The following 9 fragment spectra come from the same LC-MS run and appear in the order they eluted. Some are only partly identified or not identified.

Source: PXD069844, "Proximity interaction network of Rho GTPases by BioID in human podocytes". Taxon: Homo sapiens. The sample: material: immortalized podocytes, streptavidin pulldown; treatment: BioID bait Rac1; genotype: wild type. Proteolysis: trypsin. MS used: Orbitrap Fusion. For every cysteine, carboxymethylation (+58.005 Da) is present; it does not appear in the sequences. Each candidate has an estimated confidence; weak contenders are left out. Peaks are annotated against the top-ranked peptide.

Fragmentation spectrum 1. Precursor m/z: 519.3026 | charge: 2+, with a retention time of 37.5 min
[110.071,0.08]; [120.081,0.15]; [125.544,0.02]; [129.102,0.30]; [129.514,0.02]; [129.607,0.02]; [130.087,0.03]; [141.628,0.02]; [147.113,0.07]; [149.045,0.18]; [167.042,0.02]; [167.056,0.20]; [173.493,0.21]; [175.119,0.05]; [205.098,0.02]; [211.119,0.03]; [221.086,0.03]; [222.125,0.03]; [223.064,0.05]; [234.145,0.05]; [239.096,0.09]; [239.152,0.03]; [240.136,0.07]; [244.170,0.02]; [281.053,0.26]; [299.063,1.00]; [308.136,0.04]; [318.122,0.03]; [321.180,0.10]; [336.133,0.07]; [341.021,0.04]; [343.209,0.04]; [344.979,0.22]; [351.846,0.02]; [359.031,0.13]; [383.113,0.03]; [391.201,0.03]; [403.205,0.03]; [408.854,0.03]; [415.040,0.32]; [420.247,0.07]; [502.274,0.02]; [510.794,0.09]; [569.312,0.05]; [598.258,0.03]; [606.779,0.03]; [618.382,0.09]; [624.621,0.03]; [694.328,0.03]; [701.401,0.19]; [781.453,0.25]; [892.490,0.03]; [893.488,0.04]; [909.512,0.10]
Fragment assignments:
129.102,y1-H2O
130.087,y1-NH3
147.113,y1
234.145,y2
239.152,b2-H2O
240.136,b2-NH3
321.180,y3
403.205,b3-NH3
420.247,y4
502.274,b4-NH3
510.794,prec-NH3^2+
618.382,y6
781.453,y7
892.490,y8-NH3
893.488,y8-NH3 isotope
909.512,y8
Sequence: KQYVVVSSK [0.99]

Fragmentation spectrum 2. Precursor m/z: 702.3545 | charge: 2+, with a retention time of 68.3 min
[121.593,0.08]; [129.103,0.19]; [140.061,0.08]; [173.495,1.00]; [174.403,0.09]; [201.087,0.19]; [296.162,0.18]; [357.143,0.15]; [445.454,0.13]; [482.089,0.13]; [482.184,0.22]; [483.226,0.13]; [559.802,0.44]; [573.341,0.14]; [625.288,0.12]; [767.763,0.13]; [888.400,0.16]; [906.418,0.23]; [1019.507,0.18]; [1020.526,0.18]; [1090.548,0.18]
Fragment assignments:
129.103,y1-H2O
201.087,b2
296.162,b3-H2O
888.400,y8-H2O
906.418,y8
1019.507,y9
1090.548,y10
Sequence: EALALEENATSQK [0.90]

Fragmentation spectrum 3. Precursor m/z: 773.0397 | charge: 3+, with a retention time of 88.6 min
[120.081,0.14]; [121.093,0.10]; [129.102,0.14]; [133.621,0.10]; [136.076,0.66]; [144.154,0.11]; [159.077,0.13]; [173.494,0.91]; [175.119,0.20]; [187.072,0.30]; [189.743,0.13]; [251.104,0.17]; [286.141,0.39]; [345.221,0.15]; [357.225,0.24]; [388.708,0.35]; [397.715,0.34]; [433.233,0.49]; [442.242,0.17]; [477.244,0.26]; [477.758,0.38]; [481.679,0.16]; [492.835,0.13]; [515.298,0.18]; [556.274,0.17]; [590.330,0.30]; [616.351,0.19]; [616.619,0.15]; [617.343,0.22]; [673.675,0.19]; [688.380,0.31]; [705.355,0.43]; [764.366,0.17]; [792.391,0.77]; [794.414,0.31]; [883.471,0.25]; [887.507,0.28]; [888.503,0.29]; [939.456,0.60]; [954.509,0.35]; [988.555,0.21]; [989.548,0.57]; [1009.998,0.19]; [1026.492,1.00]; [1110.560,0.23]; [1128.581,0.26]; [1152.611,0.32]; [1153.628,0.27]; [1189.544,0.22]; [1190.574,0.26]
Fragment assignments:
120.081,imm. F
136.076,imm. Y
159.077,int(SA)
175.119,y1
251.104,int(SY)
357.225,b3
397.715,b8-H2O^2+
433.233,b9-H2O^2+
442.242,b9^2+
477.244,y4
477.758,b10^2+
556.274,b12-NH3^2+
590.330,y5
705.355,y6
792.391,y7
794.414,b8-H2O
883.471,b9
939.456,y8
954.509,b10
1026.492,y9
1110.560,b12-H2O
1128.581,b12
1189.544,y10
Sequence: RLSPPSSSAASSYSFSDLNSTR [0.99]

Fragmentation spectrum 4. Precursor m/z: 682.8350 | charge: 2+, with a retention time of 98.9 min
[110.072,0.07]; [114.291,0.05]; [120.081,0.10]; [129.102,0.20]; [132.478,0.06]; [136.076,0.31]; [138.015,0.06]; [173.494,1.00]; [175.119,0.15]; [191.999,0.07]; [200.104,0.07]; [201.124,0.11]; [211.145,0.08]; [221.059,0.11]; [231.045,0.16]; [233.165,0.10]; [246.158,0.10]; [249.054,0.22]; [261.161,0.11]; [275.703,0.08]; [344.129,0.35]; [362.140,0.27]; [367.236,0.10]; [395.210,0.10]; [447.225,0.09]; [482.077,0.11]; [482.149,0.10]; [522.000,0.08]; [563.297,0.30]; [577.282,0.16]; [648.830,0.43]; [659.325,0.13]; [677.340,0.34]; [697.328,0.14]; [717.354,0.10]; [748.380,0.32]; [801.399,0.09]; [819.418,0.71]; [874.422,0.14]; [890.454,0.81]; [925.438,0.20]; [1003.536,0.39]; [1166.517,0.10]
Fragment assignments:
136.076,imm. Y
175.119,y1
201.124,int(SI)
221.059,a2
231.045,b2-H2O
249.054,b2
344.129,b3-H2O
362.140,b3
395.210,y3
563.297,y5
677.340,y6
748.380,y7
819.418,y8
890.454,y9
1003.536,y10
Sequence: CSILAAANPAYGR [0.99]

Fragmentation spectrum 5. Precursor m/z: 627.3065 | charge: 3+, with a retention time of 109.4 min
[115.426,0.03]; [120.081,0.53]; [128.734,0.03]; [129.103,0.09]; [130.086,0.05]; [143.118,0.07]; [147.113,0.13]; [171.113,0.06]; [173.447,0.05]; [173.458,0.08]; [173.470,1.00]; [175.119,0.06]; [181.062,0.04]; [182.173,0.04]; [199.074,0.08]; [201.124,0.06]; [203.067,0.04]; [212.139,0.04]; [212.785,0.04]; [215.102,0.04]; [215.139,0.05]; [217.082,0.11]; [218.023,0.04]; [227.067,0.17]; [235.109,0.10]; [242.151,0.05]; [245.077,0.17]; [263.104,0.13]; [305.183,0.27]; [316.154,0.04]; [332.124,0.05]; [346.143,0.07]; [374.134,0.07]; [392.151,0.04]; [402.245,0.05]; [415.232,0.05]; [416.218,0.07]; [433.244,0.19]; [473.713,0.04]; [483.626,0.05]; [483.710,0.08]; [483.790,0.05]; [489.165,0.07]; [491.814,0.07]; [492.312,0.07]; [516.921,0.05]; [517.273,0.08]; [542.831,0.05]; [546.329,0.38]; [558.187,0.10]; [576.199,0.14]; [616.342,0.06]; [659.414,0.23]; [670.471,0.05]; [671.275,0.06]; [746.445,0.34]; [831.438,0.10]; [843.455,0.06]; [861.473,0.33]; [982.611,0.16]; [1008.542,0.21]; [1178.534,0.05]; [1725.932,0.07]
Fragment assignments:
120.081,imm. F
175.119,y1
215.102,b2
316.154,b3
402.245,y4
416.218,y8^2+
517.273,y5
616.342,y6
831.438,y8
Sequence: VDTIAADESFSQVDLGGR [0.90]
Likely also present: EDFDSLLQSAK (2+), giving y1 147.113, b2 245.077, y3 305.183, y4 433.244, y5 546.329, y7 746.445, y8 861.473, y9 1008.542

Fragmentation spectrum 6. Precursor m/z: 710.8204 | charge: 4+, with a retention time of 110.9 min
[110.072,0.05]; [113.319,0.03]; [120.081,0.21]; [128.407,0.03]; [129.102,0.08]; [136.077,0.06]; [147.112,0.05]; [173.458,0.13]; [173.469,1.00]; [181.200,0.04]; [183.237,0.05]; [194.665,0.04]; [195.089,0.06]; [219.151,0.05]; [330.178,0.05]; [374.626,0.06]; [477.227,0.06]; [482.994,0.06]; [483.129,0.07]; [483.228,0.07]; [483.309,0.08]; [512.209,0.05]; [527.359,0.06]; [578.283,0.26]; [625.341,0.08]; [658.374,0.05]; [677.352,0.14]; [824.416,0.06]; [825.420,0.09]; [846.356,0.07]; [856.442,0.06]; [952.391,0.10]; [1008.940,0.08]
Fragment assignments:
110.072,imm. H
120.081,imm. F
129.102,y1-H2O
147.112,y1
195.089,b2
330.178,y7-H2O^2+
477.227,y5
578.283,y6
677.352,y7
824.416,y8
846.356,b15^2+
952.391,b17^2+
1008.940,b18^2+
Sequence: GHGDSVDQLCWHPSNPDLFVTASGDK [0.90]

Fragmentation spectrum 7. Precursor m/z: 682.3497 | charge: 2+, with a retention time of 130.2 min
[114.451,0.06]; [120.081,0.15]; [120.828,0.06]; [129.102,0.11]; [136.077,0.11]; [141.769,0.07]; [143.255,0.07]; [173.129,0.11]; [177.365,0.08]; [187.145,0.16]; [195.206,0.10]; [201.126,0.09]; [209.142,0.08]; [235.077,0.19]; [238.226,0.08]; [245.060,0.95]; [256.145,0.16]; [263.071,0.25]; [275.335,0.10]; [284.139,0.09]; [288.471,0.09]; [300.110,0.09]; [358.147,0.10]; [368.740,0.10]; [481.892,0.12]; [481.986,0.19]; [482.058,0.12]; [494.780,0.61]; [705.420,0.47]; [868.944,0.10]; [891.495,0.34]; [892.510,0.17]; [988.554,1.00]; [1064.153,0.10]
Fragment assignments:
129.102,y1-H2O
173.129,int(LS-CO)
201.126,int(LS)
235.077,a2
245.060,b2-H2O
256.145,int(PW-CO)
263.071,b2
284.139,int(PW)
358.147,b3-H2O
494.780,y9^2+
705.420,y7
891.495,y8
988.554,y9
Sequence: CTLPWGTLSSLK [0.90]

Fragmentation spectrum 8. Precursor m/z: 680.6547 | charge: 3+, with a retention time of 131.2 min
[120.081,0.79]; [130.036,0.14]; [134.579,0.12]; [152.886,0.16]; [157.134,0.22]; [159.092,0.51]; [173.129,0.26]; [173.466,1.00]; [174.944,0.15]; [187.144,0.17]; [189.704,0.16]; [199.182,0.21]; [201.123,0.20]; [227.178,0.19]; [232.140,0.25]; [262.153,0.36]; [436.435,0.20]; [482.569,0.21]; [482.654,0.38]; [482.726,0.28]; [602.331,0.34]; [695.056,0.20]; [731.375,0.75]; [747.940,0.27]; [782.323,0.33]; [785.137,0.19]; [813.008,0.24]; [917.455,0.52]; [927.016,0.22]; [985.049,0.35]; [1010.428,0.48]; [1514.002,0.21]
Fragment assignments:
159.092,imm. W
232.140,y2
602.331,y5
731.375,y6
782.323,b7
917.455,y7
1010.428,b9
Sequence: LHCPSDALDLWEEQLGR [0.90]

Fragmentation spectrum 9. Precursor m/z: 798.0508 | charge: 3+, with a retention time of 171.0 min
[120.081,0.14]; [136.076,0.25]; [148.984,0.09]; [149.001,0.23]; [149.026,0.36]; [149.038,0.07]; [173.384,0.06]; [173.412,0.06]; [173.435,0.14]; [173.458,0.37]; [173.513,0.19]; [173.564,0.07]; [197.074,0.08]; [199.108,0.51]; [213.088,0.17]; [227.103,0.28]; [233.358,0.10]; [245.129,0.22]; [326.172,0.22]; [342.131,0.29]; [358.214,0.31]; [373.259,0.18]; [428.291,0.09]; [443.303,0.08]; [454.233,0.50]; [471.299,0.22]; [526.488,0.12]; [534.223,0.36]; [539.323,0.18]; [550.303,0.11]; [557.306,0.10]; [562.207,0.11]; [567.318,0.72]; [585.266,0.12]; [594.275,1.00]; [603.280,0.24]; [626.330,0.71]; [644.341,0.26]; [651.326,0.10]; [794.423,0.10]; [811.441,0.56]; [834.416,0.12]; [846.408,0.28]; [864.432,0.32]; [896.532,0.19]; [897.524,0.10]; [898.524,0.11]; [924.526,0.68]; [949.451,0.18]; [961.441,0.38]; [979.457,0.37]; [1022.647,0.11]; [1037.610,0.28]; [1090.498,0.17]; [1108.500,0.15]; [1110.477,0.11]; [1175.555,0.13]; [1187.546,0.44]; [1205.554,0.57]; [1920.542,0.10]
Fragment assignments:
120.081,imm. F
358.214,b3
443.303,a4
471.299,b4
585.266,y10-H2O^2+
594.275,y10^2+
961.441,y16^2+
1090.498,y9
1187.546,y10
Sequence: IFPLMLSKNCPDKFSFSACK [0.60]